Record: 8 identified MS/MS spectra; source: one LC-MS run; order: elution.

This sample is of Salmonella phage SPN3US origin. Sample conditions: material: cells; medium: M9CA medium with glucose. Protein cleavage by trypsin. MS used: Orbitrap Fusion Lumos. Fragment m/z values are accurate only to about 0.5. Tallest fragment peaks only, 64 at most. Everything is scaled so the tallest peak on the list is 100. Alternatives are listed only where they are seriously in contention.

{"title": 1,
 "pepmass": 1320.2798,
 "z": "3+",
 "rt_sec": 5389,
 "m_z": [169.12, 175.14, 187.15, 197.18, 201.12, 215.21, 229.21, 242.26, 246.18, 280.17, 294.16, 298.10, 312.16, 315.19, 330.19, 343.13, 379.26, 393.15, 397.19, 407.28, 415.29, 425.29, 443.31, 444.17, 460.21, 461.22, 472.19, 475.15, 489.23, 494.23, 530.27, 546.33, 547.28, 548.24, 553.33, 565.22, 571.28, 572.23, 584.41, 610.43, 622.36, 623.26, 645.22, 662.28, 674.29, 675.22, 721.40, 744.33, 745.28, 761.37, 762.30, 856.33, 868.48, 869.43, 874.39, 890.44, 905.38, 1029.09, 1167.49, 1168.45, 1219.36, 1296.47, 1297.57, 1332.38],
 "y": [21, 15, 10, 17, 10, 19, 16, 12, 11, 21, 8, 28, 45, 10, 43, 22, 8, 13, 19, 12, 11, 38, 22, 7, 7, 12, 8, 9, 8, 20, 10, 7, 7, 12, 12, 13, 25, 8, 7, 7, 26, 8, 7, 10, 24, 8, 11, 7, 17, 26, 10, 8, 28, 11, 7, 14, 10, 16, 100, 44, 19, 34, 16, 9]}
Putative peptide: EVTIQPGC[+57.0215]SSGQAC[+57.0215]ENALPVTYSNVEPSDFVQTFAR
Reliability: strong
Matched intensity: 56%
Fragment ions:
ion	m/z
y1+	175.14
y2+	246.18
y3+	393.15
y3++	197.18
y4+	494.23
y5+	622.36
y6+	721.40
y7+	868.48
y10+	1167.49
y10++	584.41
y11+	1296.47
y18++	1029.09
b2+	229.21
b3+	330.19
b4+	443.31
b5+	571.28
b25++	1332.38
b4-H2O+	425.29
b5-H2O+	553.33
a2+	201.12
a4+	415.29
b3-H2O+ or y5++	312.16
b4+ isotope	444.17
b5+ isotope	572.23
y5+ isotope	623.26
y7+ isotope	869.43
y10+ isotope	1168.45

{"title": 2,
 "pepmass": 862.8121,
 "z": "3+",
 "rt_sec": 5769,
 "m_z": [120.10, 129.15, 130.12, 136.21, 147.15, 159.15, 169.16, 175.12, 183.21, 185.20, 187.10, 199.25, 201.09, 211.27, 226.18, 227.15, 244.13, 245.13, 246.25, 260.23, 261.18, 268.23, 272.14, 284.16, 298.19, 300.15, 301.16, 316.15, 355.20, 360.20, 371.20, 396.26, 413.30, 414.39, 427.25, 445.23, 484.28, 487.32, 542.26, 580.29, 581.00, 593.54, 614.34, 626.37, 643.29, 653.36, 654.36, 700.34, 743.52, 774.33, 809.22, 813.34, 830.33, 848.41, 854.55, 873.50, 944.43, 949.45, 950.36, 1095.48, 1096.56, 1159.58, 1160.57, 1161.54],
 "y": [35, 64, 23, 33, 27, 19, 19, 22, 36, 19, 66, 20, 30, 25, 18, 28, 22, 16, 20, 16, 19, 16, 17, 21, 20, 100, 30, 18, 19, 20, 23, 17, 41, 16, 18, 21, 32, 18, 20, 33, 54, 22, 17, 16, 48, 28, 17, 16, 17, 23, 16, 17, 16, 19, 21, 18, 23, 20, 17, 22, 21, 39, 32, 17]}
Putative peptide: DALLAYKPGILSGQPLTDM[+15.9949]VNLLK
Reliability: strong
Matched intensity: 40%
Fragment ions:
ion	m/z
y1+	147.15
y2+	260.23
y4+	487.32
y4++	244.13
y7+	848.41
y8+	949.45
y10+	1159.58
y10++	580.29
b2+	187.10
b3+	300.15
b4+	413.30
b5+	484.28
y1-H2O+	129.15
b2-H2O+	169.16
b8-H2O+	854.55
a2+	159.15
a3+	272.14
Y immonium	136.21
b4+ isotope	414.39
y10+ isotope	1160.57

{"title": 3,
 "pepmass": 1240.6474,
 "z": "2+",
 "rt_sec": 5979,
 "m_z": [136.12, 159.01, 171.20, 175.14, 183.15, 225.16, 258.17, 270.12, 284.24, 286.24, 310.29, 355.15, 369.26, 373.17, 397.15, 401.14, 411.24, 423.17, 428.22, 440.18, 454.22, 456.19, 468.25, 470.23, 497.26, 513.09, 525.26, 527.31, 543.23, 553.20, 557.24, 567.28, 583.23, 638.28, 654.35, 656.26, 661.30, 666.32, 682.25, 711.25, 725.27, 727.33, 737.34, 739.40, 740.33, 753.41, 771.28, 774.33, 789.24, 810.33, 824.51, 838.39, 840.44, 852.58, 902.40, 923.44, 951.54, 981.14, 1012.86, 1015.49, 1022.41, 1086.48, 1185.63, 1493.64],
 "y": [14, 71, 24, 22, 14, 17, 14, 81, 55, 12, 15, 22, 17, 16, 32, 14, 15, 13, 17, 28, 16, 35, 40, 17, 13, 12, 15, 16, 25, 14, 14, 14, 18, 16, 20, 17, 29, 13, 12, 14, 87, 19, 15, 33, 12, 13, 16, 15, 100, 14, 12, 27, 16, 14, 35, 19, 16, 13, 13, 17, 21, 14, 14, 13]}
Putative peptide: GIVWPDAIAPFQVAILPM[+15.9949]NM[+15.9949]HK
Reliability: very strong
Matched intensity: 41%
Fragment ions:
ion	m/z
y2+	284.24
y6+	789.24
y7+	902.40
y8+	1015.49
y9+	1086.48
y10+	1185.63
b2+	171.20
b3+	270.12
b4+	456.19
b5+	553.20
b7+	739.40
b9+	923.44
y6-H2O+	771.28
a4+	428.22
a5+	525.26
a7+	711.25
a8+	824.51
W immonium	159.01
b7+ isotope	740.33

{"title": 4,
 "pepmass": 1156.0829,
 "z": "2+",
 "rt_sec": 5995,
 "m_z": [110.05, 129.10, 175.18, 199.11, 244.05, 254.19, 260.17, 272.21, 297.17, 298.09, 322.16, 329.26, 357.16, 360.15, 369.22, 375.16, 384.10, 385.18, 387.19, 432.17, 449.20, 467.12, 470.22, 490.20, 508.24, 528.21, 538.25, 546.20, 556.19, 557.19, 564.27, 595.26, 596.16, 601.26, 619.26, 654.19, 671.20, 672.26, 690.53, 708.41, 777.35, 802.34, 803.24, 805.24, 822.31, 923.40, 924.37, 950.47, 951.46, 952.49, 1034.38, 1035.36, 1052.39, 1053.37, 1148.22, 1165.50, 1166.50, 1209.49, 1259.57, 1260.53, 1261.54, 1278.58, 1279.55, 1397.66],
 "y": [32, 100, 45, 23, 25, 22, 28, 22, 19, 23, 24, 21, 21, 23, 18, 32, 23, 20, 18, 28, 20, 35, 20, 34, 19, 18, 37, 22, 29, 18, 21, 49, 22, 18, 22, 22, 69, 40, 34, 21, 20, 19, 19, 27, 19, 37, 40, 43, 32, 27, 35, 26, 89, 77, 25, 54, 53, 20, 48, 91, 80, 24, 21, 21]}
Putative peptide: [-17.0265]-QQGSTADMIHPIVPLIAYMSR
Reliability: strong
Matched intensity: 32%
Fragment ions:
ion	m/z
y1+	175.18
y8+	950.47
y11+	1259.57
b3+	297.17
b4+	384.10
b7+	671.20
b8+	802.34
b10+	1052.39
y2-H2O+	244.05
y3-H2O+	375.16
b5-H2O+	467.12
b7-NH3+	654.19
b10-H2O+	1034.38
a6+	528.21
b6+ or y4+	556.19
H immonium	110.05
b7+ isotope	672.26
y8+ isotope	951.46

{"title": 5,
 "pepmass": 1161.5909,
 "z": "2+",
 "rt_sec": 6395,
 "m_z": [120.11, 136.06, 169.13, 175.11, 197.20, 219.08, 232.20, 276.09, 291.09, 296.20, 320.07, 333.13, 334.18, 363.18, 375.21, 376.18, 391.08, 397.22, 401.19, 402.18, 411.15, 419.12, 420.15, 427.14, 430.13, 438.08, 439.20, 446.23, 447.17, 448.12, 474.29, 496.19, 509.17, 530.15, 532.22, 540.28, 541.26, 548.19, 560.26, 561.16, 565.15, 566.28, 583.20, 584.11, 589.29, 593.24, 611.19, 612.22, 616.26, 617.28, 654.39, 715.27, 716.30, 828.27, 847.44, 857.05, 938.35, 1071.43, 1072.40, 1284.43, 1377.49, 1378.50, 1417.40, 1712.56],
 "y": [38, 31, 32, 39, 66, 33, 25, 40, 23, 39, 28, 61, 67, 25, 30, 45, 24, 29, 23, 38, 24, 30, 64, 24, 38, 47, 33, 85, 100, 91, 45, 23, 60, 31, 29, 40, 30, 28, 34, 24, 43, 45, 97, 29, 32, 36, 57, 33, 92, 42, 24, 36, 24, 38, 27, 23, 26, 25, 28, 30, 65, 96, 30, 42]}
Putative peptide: IDM[+15.9949]ALTQGVPSFMQVVDVVTR
Reliability: strong
Matched intensity: 17%
Fragment ions:
ion	m/z
y1+	175.11
y2+	276.09
y3+	375.21
y4+	474.29
y5+	589.29
y17++	938.35
b3+	376.18
b4+	447.17
b5+	560.26
a5+	532.22
F immonium	120.11

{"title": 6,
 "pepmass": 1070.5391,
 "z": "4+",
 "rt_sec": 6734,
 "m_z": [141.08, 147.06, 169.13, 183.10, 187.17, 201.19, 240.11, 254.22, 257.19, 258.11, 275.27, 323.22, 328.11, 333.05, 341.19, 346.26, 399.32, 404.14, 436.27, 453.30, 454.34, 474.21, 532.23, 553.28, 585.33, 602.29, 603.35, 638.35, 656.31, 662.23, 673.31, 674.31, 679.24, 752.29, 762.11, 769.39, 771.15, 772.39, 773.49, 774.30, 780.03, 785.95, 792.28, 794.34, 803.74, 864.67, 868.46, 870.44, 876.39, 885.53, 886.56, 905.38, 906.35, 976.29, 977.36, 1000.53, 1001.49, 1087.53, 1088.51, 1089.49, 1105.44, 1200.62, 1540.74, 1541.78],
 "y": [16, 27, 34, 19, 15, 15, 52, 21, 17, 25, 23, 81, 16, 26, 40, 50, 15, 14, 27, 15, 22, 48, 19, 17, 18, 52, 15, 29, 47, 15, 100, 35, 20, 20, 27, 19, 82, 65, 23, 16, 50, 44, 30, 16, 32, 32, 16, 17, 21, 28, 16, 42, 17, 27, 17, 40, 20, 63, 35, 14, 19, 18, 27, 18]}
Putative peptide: C[+57.0215]GDAQM[+15.9949]LLAEEQTQLAHLNNTAVTIPAATLSDLVAQQAQK
Reliability: very strong
Matched intensity: 63%
Fragment ions:
ion	m/z
y1+	147.06
y2+	275.27
y3+	346.26
y4+	474.21
y5+	602.29
y6+	673.31
y7+	772.39
y8+	885.53
y9+	1000.53
y10+	1087.53
y11+	1200.62
y15++	771.15
b3+	333.05
b4+	404.14
b5+	532.23
b6+	679.24
b7+	792.28
b8+	905.38
b8++	453.30
b9+	976.29
b10+	1105.44
b10++	553.28
y2-H2O+	257.19
y2-NH3+	258.11
y3-H2O+	328.11
y5-NH3+	585.33
y6-NH3+	656.31
y8-NH3+	868.46
b6-NH3+	662.23
y15+ or b29++	1540.74
y5+ isotope	603.35
y6+ isotope	674.31
y7+ isotope	773.49
y8+ isotope	886.56
b8+ isotope	906.35
b9+ isotope	977.36
y9+ isotope	1001.49
y10+ isotope	1088.51

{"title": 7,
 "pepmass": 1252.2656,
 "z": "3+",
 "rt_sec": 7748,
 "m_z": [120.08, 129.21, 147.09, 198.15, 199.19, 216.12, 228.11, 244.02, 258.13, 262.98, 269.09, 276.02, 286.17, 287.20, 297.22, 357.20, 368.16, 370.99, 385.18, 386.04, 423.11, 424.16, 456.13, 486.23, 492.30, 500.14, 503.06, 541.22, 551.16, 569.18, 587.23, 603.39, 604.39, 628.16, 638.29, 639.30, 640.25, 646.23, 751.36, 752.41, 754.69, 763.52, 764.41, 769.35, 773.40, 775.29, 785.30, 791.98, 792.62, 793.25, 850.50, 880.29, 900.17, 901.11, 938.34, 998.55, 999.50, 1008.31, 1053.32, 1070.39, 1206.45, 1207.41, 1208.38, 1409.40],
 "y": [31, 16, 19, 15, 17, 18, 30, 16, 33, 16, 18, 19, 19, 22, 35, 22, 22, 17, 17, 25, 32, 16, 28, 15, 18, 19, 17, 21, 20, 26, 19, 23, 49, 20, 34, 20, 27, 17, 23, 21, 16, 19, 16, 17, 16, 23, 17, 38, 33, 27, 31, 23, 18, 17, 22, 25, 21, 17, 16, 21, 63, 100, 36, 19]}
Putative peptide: VGEVDQFYDELFTGVVQSAVYAMPTEQLSQFEK
Reliability: strong
Matched intensity: 35%
Fragment ions:
ion	m/z
y1+	147.09
y2+	276.02
y3+	423.11
y4+	551.16
y5+	638.29
y6+	751.36
y8+	1008.31
y10+	1206.45
y25++	1409.40
b3+	286.17
b4+	385.18
b5+	500.14
b6+	628.16
b7+	775.29
b8+	938.34
b9+	1053.32
b15++	850.50
b16++	900.17
b18-H2O++	998.55
a3+	258.13
a4+	357.20
F immonium	120.08

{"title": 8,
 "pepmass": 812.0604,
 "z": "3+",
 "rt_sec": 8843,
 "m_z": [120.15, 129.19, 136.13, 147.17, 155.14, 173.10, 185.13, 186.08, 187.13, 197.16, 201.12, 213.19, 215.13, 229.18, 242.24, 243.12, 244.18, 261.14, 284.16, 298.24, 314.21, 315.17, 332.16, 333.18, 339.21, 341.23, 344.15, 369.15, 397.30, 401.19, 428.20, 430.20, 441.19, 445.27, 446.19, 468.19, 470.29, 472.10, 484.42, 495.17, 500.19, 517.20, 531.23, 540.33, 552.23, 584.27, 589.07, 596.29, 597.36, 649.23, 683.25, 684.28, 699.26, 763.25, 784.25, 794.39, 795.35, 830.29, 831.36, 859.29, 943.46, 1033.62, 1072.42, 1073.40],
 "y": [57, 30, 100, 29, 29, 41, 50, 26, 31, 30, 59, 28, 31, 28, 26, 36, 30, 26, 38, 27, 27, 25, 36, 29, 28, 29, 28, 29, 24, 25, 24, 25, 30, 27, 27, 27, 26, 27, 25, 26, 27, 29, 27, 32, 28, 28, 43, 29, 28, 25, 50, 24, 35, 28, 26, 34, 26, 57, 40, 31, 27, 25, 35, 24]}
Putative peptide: ANM[+15.9949]LAMDIQGTSIEIFSTYNAK
Reliability: very strong
Matched intensity: 32%
Fragment ions:
ion	m/z
y1+	147.17
y3+	332.16
y4+	495.17
y5+	596.29
y6+	683.25
y7+	830.29
y8+	943.46
y9+	1072.42
b5+	517.20
b7+	763.25
y3-H2O+	314.21
b4-H2O+	428.20
b5-NH3+	500.19
b8-NH3+	859.29
F immonium	120.15
Y immonium	136.13
y6+ isotope	684.28
y9+ isotope	1073.40